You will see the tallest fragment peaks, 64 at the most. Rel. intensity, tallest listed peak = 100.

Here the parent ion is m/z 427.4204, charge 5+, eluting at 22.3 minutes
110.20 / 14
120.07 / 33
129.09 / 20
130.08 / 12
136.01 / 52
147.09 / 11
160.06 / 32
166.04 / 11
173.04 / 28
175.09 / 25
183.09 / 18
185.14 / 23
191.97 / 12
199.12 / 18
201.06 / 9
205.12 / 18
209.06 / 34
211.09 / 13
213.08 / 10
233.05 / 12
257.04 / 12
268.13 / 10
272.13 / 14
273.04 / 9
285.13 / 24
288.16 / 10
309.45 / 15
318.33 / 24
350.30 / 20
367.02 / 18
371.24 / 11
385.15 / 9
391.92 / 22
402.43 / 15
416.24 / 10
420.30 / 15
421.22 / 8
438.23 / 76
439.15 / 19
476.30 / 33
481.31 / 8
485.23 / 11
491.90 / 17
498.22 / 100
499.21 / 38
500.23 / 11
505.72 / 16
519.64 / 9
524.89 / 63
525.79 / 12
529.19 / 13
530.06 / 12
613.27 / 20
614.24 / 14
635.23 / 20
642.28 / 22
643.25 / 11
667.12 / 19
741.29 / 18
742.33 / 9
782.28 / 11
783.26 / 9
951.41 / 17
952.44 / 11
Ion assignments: y4 498.22; b7 2+ 438.23; Y immonium 136.01; y4 isotope 499.21; b2 209.06; F immonium 120.07; y1 175.09; y6 2+ 391.92; y5 635.23; y8 2+ 491.90; H immonium 110.20; y6 782.28; y2 288.16; b8 2+ 519.64
Best hit: AHHYHNDYLSLFHPLLR
Chance of being right: 0.99
Error: -2.3 ppm | Explained intensity: 36% | Protein match: Integrator complex subunit 2 (IntS2, Q9VX31) | Taxon: Drosophila melanogaster | Measured neutral mass: 2132.066 Da

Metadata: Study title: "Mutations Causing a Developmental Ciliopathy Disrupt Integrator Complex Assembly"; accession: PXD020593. The study covers Drosophila melanogaster and Homo sapiens. Cleaved with trypsin. The peptides were measured on Orbitrap Fusion. Fragment m/z values are accurate only to about 0.5.